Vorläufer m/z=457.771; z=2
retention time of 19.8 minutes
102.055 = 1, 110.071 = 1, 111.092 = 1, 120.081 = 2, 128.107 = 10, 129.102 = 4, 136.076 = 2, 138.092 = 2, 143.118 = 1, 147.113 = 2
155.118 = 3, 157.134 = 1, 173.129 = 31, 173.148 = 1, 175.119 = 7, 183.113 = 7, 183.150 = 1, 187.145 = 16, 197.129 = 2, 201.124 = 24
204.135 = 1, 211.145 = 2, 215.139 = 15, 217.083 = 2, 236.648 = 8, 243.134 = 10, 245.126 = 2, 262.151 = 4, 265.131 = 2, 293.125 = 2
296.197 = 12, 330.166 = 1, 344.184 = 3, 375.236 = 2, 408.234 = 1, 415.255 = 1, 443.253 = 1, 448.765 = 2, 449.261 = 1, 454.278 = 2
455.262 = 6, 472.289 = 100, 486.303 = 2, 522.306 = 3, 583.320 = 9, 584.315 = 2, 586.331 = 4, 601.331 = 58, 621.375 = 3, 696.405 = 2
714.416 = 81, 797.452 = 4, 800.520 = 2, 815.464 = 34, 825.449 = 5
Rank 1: VTIEPLSR, firm
Modified residues: none | Elemental formula: C40H71N11O13 | Explained intensity: 88% | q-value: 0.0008 | From protein: F420-non-reducing hydrogenase subunit alpha (vhuA, Q6LWL5) | Residues: 4-11 | Protein's organism: Methanococcus maripaludis
Peak annotations: y1 175.119, y2 262.151, y3 375.236, y4 472.289, y4^2 236.648, y5 601.331, y6 714.416, y7 815.464, y7^2 408.234, b2 201.124, b4 443.253, y2-NH3 245.126, y4-H2O 454.278, y4-NH3 455.262, y5-H2O 583.320, y6-H2O 696.405, y7-H2O 797.452, b2-H2O 183.113, b3-H2O 296.197, a2 173.129, a4 415.255, parent-H2O^2 448.765, parent-NH3^2 449.261, int. PL-CO 183.150, int. TI-CO 187.145, int. TI-H2O 197.129, int. PL 211.145, int. TI 215.139, int. IE 243.134, int. TIE 344.184, imm. E 102.055

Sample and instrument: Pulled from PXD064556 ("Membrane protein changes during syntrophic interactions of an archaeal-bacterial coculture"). The study's record names Nitratidesulfovibrio vulgaris str. Hildenborough and Methanococcus maripaludis S2. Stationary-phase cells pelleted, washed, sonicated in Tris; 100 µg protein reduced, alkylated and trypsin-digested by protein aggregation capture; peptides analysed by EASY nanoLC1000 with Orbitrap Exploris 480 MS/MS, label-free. Recorded for this sample: treatment: monoculture; material: whole cells; medium: CCMA medium, anaerobic, 37 °C; time: stationary phase. Digestion of the proteins employed trypsin. Tandem mass spectra were obtained on Orbitrap Exploris 480 by means of HCD fragmentation.